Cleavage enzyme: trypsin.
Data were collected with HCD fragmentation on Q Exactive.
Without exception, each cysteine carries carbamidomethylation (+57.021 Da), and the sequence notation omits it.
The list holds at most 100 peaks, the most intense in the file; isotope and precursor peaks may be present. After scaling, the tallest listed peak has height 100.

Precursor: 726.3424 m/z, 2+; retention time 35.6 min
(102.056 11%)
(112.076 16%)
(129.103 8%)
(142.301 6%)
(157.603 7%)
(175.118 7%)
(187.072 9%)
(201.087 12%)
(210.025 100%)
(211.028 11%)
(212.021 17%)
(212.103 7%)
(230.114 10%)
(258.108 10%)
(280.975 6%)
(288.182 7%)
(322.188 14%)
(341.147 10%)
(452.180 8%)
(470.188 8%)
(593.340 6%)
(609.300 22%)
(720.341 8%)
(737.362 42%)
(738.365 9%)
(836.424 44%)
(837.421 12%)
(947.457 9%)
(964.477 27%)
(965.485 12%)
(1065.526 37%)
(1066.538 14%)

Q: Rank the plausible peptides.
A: EGAETQVQSAEFR
P(correct): 99%

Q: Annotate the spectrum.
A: a1 102.056, y1 175.118, b2 187.072, int(AE) 201.087, a3 230.114, b3 258.108, y2 322.188, b5-H2O 470.188, y5 609.300, y6-NH3 720.341, y6 737.362, y6 M+1 738.365, y7 836.424, y7 M+1 837.421, y8-NH3 947.457, y8 964.477, y8 M+1 965.485, y9 1065.526, y9 M+1 1066.538

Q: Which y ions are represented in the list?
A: y1, y2, y5, y6, y7, y8 and y9.

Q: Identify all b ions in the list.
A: b2 and b3.

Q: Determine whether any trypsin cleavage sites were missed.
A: No missed cleavages.